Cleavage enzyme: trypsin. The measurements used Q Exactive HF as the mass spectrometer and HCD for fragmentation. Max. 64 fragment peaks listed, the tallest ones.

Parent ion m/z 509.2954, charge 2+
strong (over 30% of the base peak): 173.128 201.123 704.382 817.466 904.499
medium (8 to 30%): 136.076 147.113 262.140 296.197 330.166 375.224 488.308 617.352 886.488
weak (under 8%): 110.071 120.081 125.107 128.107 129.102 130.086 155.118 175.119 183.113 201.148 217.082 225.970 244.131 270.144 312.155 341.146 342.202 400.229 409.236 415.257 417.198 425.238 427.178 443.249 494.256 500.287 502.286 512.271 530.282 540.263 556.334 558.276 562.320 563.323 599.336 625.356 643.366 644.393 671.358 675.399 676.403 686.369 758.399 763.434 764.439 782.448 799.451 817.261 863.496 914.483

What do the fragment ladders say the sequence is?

A neutral mass of 1016.576 Da follows from the precursor at m/z 509.2954 with charge 2+.

y series, read from the C-terminus, starting from water plus a proton (19.018):
y1 147.113: +128.095 = K
y2 262.140: +115.027 = D
y3 375.224: +113.084 = L/I
y4 488.308: +113.084 = L/I
y5 617.352: +129.044 = E
y6 704.382: +87.030 = S
y7 817.466: +113.084 = L/I
y8 904.499: +87.033 = S
Last y -> MH+ (whole peptide): 113.08 = L/I

Starting from a proton (1.007), the b series reads from the N-terminus:
b2 201.123: +200.116 = maybe L/I + S, or T + V; order not shown
b? 530.282: +329.159 = residues left unassigned
b? 643.366: +113.084 = L/I
Step from the final b ion to the whole peptide (MH+ - H2O): 356.21 = residues left unassigned

The match is the peptide LSLSELLDK. Its calculated mass is 1016.575 Da. Note that the steps do not separate L from I.

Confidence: confident
Peaks accounted for:
129.102 y1-H2O
130.086 y1-NH3
147.113 y1
173.128 a2
183.113 b2-H2O
201.123 b2
217.082 internal SE
244.131 y2-H2O
262.140 y2
296.197 b3-H2O
312.155 internal LSE-H2O
330.166 internal LSE
342.202 internal LLD
375.224 y3
400.229 y7-H2O++
409.236 y7++
417.198 internal SLSE
443.249 internal LSEL
488.308 y4
500.287 prec-H2O++
502.286 a5
512.271 b5-H2O
530.282 b5
599.336 y5-H2O
617.352 y5
625.356 b6-H2O
643.366 b6
686.369 y6-H2O
704.382 y6
799.451 y7-H2O
817.466 y7
886.488 y8-H2O
904.499 y8